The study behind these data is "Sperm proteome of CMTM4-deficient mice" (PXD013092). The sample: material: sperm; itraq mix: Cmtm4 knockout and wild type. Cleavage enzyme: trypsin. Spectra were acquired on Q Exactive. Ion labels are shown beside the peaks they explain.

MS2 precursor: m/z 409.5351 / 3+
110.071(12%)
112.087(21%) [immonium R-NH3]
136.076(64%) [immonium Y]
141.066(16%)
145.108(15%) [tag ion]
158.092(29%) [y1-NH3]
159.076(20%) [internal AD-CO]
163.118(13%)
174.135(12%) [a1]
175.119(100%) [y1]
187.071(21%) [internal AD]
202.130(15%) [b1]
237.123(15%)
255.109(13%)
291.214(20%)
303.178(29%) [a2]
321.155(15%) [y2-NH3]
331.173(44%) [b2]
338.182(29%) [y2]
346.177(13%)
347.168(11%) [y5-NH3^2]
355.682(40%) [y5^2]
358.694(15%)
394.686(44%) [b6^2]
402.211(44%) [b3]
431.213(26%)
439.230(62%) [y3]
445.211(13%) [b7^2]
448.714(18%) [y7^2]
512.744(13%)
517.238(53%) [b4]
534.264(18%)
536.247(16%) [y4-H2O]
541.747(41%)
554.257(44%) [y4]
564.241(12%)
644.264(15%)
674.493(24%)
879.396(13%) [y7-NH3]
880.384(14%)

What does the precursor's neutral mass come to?
M = (m/z − 1.00728) × 3 = 1225.583 Da.

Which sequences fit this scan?
[iTRAQ4plex]-GEADRDTYR - 99%

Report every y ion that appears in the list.
y1, y2, y3, y4, y5 and y7.

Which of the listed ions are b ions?
b1, b2, b3, b4, b6 and b7.

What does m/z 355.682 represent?
The ion y5^2 gives the peak at m/z 355.682; it corresponds to the last 5 residues (RDTYR), charge 2+.